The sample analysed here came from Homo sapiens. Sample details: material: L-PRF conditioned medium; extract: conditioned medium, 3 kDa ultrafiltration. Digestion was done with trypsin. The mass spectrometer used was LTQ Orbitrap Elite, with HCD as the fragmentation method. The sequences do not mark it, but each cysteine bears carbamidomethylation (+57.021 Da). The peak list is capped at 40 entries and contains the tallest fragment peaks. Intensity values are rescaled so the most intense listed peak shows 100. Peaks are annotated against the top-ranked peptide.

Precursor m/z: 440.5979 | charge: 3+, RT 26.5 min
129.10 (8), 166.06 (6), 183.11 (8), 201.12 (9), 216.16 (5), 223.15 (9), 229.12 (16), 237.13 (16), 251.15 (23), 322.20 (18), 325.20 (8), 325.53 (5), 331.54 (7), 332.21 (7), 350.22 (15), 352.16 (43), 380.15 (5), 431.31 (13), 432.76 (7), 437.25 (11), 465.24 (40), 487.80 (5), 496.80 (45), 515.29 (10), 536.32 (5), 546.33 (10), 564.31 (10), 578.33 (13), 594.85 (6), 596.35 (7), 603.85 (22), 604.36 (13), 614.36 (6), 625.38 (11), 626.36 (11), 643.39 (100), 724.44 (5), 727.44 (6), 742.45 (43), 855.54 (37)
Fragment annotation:
ion	m/z
y3 +RKK	431.31
y3^2+	216.16
y4 +D	546.33
y5 +P	643.39
y5^2+	322.20
y6 +V	742.45
y7 +L	855.54
y8^2+ +H	496.80
y8^3+	331.54
y10^2+ +DV	603.85
b2 +ID	229.12
b4 +VH	465.24
b5 +L	578.33
y1-H2O	129.10
y5-H2O	625.38
y5-NH3	626.36
y6-H2O	724.44
y8-H2O^2+	487.80
y10-H2O^2+	594.85
a2	201.12
a4	437.25
int HL-CO	223.15
int VH	237.13
int HL	251.15
int VHL	350.22
int DVH	352.16
Leading candidate: IDVHLVPDRKK, 99%
PTMs: none
Calculated monoisotopic mass: 1318.7721 Da
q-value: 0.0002
Source protein: Complement factor H (CFH, P08603)
Taxon: Homo sapiens
Order taken from the database: R9-K11